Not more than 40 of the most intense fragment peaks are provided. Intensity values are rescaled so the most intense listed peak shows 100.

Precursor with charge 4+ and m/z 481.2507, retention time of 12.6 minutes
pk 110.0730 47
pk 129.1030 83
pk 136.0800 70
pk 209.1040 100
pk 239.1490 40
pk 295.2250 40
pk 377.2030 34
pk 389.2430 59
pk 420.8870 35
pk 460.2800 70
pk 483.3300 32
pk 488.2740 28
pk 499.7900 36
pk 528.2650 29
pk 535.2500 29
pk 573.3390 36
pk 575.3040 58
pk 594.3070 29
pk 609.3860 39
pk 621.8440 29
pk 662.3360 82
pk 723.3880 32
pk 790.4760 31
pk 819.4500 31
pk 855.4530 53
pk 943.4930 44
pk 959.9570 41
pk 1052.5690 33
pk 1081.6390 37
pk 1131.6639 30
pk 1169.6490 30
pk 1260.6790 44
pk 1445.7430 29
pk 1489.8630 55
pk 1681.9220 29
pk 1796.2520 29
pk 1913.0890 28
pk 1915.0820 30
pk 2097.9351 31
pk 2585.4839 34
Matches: {"AHSGKIKIYFDSDAKIE": "90%"}
Elemental formula: C87H136N22O27; Mass error: -10.8 ppm; Precursor neutral mass: 1920.974 Da
Peak assignments: 209.1040 [b_2], 662.3360 [y_6], 460.2800 [y_4], 389.2430 [y_3], 575.3040 [y_5], 110.0730 [imm. H], 1260.6790 [b_11], 499.7900 [b_9++], 621.8440 [b_11-H2O++], 535.2500 [y_9-H2O++]

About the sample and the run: Material from Homo sapiens was analysed. The sample: run type: fraction series; material: HLA-homozygous B lymphoblastoid cells; medium: RPMI with 15% fetal bovine serum and sodium pyruvate; extract: HLA-DQ-bound peptides (SPVL3 antibody affinity eluate); fraction: RP-HPLC fraction 21. Note that the peptides were measured with no protease digestion. The experiment used TripleTOF 5600 as its mass spectrometer.